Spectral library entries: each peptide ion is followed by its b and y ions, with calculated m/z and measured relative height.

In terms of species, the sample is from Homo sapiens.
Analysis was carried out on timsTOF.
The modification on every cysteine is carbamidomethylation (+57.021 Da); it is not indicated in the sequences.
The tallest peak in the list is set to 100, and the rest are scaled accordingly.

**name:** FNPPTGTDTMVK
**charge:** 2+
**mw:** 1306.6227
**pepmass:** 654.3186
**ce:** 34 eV
377.222/21 y3+
478.269/89 y4+
593.296/100 y5+
694.344/32 y6+
751.365/38 y7+
852.413/20 y8+
949.466/97 y9+
1046.519/19 y10+

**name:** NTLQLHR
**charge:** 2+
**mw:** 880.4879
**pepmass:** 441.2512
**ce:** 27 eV
216.098/2 b2+
312.178/21 y2+
329.182/4 b3+
425.262/43 y3+
457.241/3 b4+
553.320/100 y4+
570.325/3 b5+
666.405/92 y5+
707.383/2 b6+
767.452/18 y6+

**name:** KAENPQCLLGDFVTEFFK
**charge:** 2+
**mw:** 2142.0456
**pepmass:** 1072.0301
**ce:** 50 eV
329.182/71 b3+
671.340/56 y5+
770.408/100 y6+
917.477/20 y7+
1054.535/54 b9+
1089.525/54 y9+

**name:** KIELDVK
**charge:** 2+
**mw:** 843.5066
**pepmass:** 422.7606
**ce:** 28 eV
246.181/75 y2+
361.208/52 y3+
474.292/35 y4+
484.313/50 b4+
599.340/100 b5+
603.335/37 y5+
698.408/84 b6+
716.419/20 y6+

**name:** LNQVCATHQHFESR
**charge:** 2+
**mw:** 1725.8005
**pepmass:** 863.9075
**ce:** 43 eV
356.193/31 b3+
391.194/33 y3+
455.261/12 b4+
538.262/32 y4+
615.292/32 b5+
675.321/34 y5+
686.329/100 b6+
787.377/25 b7+
803.379/14 y6+
924.436/41 b8+
940.438/42 y7+
1041.486/39 y8+
1052.494/19 b9+
1112.523/20 y9+
1272.554/43 y10+
1465.664/21 b12+
1499.681/21 y12+

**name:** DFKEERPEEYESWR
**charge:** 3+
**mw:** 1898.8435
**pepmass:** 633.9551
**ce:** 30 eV
448.230/51 y3+
520.240/37 b4+
577.273/45 y4+
690.813/100 y10++
740.336/51 y5+
755.334/67 y11++
770.334/38 b12++
819.381/58 y12++
869.379/16 y6+

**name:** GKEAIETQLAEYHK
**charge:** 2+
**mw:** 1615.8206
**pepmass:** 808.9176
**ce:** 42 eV
315.166/95 b3+
386.203/77 b4+
447.235/41 y3+
499.287/64 b5+
576.278/32 y4+
628.330/55 b6+
647.315/100 y5+
760.399/59 y6+
888.457/36 y7+
989.505/49 y8+
1041.557/55 b10+
1118.548/12 y9+
1170.600/29 b11+
1231.632/95 y10+
1302.669/49 y11+

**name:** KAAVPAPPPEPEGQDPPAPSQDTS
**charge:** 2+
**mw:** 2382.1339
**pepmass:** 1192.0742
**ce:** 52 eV
370.245/37 b4+
538.335/82 b6+
634.268/26 y6+
635.388/31 b7+
705.305/35 y7+
732.440/100 b8+
899.411/72 y9+
958.536/34 b10+
1014.437/23 y10+
1484.738/15 b15+

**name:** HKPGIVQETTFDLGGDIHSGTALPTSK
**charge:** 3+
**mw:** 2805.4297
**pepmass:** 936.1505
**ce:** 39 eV
266.161/78 b2+
267.163/67 b5++
432.245/72 y4+
545.329/51 y5+
556.309/23 y11++
616.366/59 y6+
632.388/21 b6+
677.344/55 b12++
727.386/73 y15++
733.886/83 b13++
774.436/42 y8+
904.963/76 b17++
1017.008/46 b19++
1045.519/100 b20++
1096.043/10 b21++
1271.145/44 y25++

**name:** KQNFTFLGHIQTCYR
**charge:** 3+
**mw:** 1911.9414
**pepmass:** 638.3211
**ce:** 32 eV
489.235/35 y7++
498.213/25 y3+
517.745/28 y8++
518.272/31 b4+
537.280/50 b9++
574.287/35 y9++
599.261/87 y4+
619.320/23 b5+
698.346/41 y11++
708.375/19 b12++
727.319/53 y5+
766.388/46 b6+
771.880/100 y12++
828.901/28 y13++
840.403/55 y6+
879.472/30 b7+
892.930/56 y14++
936.494/28 b8+
977.462/45 y7+
1034.484/15 y8+
1073.553/20 b9+
1147.568/90 y9+
1294.636/18 y10+
1395.684/24 y11+

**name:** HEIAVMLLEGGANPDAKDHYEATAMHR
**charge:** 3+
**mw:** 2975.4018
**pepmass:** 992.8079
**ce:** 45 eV
312.178/52 y2+
380.193/16 b3+
451.230/48 b4+
514.255/38 y4+
550.298/50 b5+
615.303/33 y5+
681.339/73 b6+
715.336/100 y12++
794.423/46 b7+
815.383/36 y7+
878.397/44 y15++
907.507/36 b8+
970.937/67 y18++
1036.550/28 b9+
1093.571/39 b10+
1115.505/47 y9+
1214.063/32 y22++
1299.115/37 y24++
1547.752/32 b15+

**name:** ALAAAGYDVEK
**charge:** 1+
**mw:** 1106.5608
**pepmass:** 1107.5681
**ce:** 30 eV
256.166/53 b3+
490.251/98 y4+
653.314/57 y5+
781.373/26 y7+
852.410/100 y8+
961.463/67 b10+